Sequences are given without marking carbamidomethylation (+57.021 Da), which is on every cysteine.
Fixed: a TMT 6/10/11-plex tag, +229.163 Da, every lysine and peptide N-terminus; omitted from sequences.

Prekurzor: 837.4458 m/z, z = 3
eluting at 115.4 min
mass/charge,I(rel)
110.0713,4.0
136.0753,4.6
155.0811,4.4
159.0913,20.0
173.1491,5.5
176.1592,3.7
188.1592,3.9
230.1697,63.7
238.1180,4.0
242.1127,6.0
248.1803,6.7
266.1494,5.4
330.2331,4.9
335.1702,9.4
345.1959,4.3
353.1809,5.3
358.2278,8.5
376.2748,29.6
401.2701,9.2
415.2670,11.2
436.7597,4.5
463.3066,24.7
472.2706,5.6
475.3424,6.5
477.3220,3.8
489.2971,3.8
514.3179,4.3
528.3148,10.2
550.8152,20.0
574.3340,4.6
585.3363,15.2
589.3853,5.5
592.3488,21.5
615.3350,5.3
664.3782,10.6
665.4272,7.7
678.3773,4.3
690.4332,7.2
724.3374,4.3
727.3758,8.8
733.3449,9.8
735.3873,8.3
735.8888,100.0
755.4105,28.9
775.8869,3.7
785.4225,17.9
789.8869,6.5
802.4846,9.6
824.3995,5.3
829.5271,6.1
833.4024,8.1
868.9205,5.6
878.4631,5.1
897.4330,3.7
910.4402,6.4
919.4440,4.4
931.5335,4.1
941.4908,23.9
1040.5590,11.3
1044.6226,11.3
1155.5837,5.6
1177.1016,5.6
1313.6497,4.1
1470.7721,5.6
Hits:
* QNKPENWDVWYESK (secure)
Molecular formula: C107[13C]12H175N24[15N]3O32
Precursor mass error: -2.2 ppm
Cleavages seen: 12 of 13
Protein match: Divergent protein kinase domain 2A (Dipk2a, Q3USZ8)
Position in protein: 320-333
Taxon: Mus musculus
Order not shown by the fragments: P4-E5
Identified fragments:
- imm Y, 136.0753
- imm W, 159.0913
- tag ion, 230.1697
- a1, 330.2331
- b1, 358.2278
- y1, 376.2748
- b3^2, 415.2670
- y2, 463.3066
- b2, 472.2706
- b5^2, 528.3148
- y3-18, 574.3340
- b6^2, 585.3363
- y3, 592.3488
- b7^2, 678.3773
- b8-17^2, 727.3758
- b8^2, 735.8888
- y4, 755.4105
- b9^2, 785.4225
- b3, 829.5271
- b10^2, 878.4631
- y5, 941.4908
- y6, 1040.5590
- y7, 1155.5837
- b8, 1470.7721

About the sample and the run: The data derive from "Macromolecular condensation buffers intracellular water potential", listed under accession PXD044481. The sample analysed here came from Mus musculus. Sample conditions: material: primary lung fibroblasts; tmt channels: control, hypoosmotic, hyperosmotic, low temperature, high temperature (duplicates) mixed in one run. The digest was prepared with trypsin. The measurements used Q Exactive as the mass spectrometer and HCD for fragmentation.